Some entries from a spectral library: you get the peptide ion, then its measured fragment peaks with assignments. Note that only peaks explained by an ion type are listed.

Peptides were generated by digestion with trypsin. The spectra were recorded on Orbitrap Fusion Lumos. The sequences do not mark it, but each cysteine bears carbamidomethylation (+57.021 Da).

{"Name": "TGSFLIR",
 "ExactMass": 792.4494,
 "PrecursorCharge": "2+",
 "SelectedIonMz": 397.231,
 "peak_mz": [120.080,131.081,141.065,145.060,158.092,159.076,175.119,199.180,207.112,218.113,227.176,228.097,233.165,235.106,246.108,261.159,271.176,288.202,337.703,348.192,384.260,401.286,531.327,548.354,617.379,618.359,635.385,674.395,692.408],
 "I": [38,46,3,4,6,59,60,7,26,3,5,8,7,12,8,8,20,37,13,13,8,88,5,65,5,3,95,15,100],
 "ann": ["imm F","a2","b2-H2O","internal GS","y1-NH3","b2","y1","internal LI-CO","internal SF-CO","a3","internal LI","b3-H2O","internal FL-CO","internal SF","b3","internal FL","y2-NH3","y2","y6-H2O²⁺","internal SFL","y3-NH3","y3","y4-NH3","y4","y5-H2O","y5-NH3","y5","y6-H2O","y6"]}
Reliability: high

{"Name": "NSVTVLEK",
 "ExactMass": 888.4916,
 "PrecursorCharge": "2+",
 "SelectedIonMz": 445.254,
 "peak_mz": [129.102,130.086,147.113,174.087,184.071,185.056,202.082,258.144,276.156,389.238,443.251,488.311,589.355,688.424,775.458],
 "I": [67,70,100,35,9,22,24,28,30,57,10,19,98,39,17],
 "ann": ["y1-H2O","y1-NH3","y1","a2","b2-H2O","b2-NH3","b2","y2-H2O","y2","y3","internal TVLE","y4","y5","y6","y7"]}
Reliability: high

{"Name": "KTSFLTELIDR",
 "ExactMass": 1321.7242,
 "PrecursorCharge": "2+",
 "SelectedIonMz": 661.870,
 "peak_mz": [101.107,120.081,158.092,175.119,207.112,212.139,213.123,230.149,235.106,273.119,280.165,290.145,317.183,318.143,336.154,344.183,403.230,436.256,449.240,464.248,516.315,549.340,559.322,577.334,627.350,645.357,652.866,746.403,807.415,859.486,920.504,1006.554,1075.570,1093.587,1176.626,1194.634,1322.731],
 "I": [4,4,1,27,2,5,3,8,1,2,2,3,2,3,2,2,4,2,1,3,11,4,1,3,2,11,8,40,2,36,1,25,7,83,11,68,100],
 "ann": ["a1","imm F","y1-NH3","y1","internal SF-CO","b2-H2O","b2-NH3","b2","internal SF","y2-NH3","b5-H2O²⁺","y2","b3","internal TSF-H2O","internal TSF","internal LTE","y3","a4","internal TSFL","b4","y4","a5","b5-H2O","b5","y5-H2O","y5","parent-H2O²⁺","y6","b7","y7","b8","y8","y9-H2O","y9","y10-H2O","y10","parent"]}
Reliability: high

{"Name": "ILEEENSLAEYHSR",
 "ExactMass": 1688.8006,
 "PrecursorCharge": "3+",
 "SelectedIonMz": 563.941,
 "peak_mz": [102.055,110.071,136.075,173.128,175.119,199.180,201.087,201.123,202.082,215.138,226.082,227.175,231.097,241.081,243.134,244.092,259.092,262.150,281.641,297.155,313.113,315.166,331.126,355.124,356.217,370.123,373.133,388.136,399.209,438.224,501.216,545.251,562.270,691.314,723.320,744.340,745.329,762.351,797.370,815.373,875.435,944.449,962.467,1058.505,1059.487,1076.509,1187.538,1205.552,1316.580,1317.566,1334.590,1463.635,1558.703,1576.722],
 "I": [6,2,2,2,5,57,1,1,2,8,3,20,8,12,9,4,11,14,2,1,4,1,2,2,2,4,1,3,21,4,2,2,40,38,6,3,4,100,2,2,35,3,36,2,6,29,12,21,7,1,8,12,5,8],
 "ann": ["imm E","imm H","imm Y","internal SL-CO","y1","a2","internal AE","internal SL","internal NS","internal LE-CO","internal EN-H2O","b2","internal EE-CO","internal EE-H2O","internal LE","internal EN","internal EE","y2","y4²⁺","internal NSL-H2O","internal ENS-H2O","internal NSL","internal ENS","internal EEN-H2O","b3","internal EEE-H2O","internal EEN","internal EEE","y3","y7²⁺","internal LEEE","y4-NH3","y4","y5","y12-H2O²⁺","y6-H2O","y6-NH3","y6","b7-H2O","b7","y7","y8-H2O","y8","y9-H2O","y9-NH3","y9","y10-H2O","y10","y11-H2O","y11-NH3","y11","y12","y13-H2O","y13"]}
Reliability: high